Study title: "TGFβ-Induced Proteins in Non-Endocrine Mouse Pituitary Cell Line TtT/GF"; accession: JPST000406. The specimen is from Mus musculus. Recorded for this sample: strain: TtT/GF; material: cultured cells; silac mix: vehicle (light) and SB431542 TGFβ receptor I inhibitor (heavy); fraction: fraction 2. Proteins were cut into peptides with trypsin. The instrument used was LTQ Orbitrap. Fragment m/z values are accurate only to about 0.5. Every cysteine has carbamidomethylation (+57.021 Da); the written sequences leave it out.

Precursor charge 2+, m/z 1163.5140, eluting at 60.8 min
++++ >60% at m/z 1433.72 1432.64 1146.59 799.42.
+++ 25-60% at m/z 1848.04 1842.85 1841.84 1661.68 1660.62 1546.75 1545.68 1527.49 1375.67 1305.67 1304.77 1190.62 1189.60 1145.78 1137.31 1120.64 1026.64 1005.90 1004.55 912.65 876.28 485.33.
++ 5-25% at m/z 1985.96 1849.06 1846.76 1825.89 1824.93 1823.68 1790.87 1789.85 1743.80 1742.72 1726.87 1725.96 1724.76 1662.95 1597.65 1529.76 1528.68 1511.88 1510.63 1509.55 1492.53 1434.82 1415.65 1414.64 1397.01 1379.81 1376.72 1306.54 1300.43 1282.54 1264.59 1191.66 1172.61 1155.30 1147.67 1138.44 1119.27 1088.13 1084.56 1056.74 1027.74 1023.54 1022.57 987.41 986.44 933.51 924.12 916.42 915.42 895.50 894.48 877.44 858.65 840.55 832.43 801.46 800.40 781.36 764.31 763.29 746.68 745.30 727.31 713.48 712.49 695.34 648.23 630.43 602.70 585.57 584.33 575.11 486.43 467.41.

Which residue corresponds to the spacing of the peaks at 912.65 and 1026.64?
The step is 113.99; asparagine (N) has residue mass 114.04 and matches it.

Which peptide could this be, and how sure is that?
TGGTYGEDLGADYNLSQVCDGK[+6.0201] (very high, 99%)

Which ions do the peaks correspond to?
y4: 485.33
y5: 584.33
y6: 712.49
y7: 799.42
y8: 912.65
y9: 1026.64
y10: 1189.60
y11: 1304.77
y12: 1375.67
y13: 1432.64
y14: 1545.68
y15: 1660.62
y16: 1789.85
y17: 1846.76
y17^2: 924.12
y18^2: 1005.90
y20^2: 1084.56
b8: 781.36
b9: 894.48
b11: 1022.57
b12: 1137.31
b13: 1300.43
b14: 1414.64
b17: 1742.72
b18: 1841.84
y4-H2O: 467.41
y6-NH3: 695.34
y10-NH3: 1172.61
b7-H2O: 648.23
b8-H2O: 763.29
b9-H2O: 876.28
b10-H2O: 933.51
b11-H2O: 1004.55
b13-H2O: 1282.54
b15-H2O: 1509.55
b16-NH3: 1597.65
b17-H2O: 1724.76
b18-NH3: 1824.93
y4 iso1: 486.43
b8-H2O iso1: 764.31
y7 iso1: 800.40
b9-H2O iso1: 877.44
b9 iso1: 895.50
y9 iso1: 1027.74
b12 iso1: 1138.44
y10 iso1: 1190.62
y11 iso1: 1305.67
y12 iso1: 1376.72
b14 iso1: 1415.65
y13 iso1: 1433.72
y14 iso1: 1546.75
y15 iso1: 1661.68
b17 iso1: 1743.80
y16 iso1: 1790.87
b18-NH3 iso1: 1825.89
b18 iso1: 1842.85

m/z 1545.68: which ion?
Ion y14 is the peak at m/z 1545.68: the last 14 residues (LGADYNLSQVCDGK), charge 1+.

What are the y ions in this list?
y4, y5, y6, y7, y8, y9, y10, y11, y12, y13, y14, y15, y16, y17, y18 and y20.

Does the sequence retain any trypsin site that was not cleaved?
The peptide contains none.

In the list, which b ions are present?
b8, b9, b11, b12, b13, b14, b17 and b18.